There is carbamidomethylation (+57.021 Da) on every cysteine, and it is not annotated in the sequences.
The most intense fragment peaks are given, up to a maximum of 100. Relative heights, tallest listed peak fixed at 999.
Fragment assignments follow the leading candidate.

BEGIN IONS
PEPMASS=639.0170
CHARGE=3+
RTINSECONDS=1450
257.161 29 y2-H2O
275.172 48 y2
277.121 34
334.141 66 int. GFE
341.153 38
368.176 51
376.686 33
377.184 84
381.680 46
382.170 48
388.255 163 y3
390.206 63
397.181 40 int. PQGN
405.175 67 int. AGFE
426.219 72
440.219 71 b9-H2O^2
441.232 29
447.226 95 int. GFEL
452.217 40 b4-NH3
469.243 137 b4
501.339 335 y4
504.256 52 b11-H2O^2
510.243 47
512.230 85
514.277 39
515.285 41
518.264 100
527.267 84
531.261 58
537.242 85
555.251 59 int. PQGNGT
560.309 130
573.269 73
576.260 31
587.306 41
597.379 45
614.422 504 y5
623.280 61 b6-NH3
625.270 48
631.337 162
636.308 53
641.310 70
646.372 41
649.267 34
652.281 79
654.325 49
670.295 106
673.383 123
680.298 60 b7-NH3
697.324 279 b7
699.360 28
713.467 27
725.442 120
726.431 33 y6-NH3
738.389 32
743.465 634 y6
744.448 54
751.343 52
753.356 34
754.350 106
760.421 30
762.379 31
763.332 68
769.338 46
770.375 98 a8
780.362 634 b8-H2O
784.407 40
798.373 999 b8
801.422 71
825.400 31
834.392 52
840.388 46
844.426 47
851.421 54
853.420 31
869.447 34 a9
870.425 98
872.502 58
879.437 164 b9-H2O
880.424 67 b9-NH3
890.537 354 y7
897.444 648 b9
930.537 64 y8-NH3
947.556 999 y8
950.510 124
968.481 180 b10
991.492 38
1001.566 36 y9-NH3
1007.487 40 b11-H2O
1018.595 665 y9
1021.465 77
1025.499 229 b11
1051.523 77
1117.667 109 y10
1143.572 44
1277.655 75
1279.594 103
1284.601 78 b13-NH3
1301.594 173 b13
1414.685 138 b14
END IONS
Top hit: KDPQGNGTVAGFELLLQK
Assignment confidence: 99%
Close rivals: none
Molecular formula: C85H139N23O27; Backbone bonds with an ion: 11 of 17; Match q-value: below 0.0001; From protein: Growth arrest-specific protein 7 (Gas7, Q60780); Organism: Mus musculus; Neutral mass: 1914.029 Da; Order not shown by the fragments: K1-Q4, G5-G7, Q17-K18

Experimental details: The sample is from Mus musculus. Experimental condition: extract: BONCAT-labelled protein enrichment (DBCO beads). Proteins were subjected to digestion with trypsin. Mass spectrometer used: timsTOF Pro.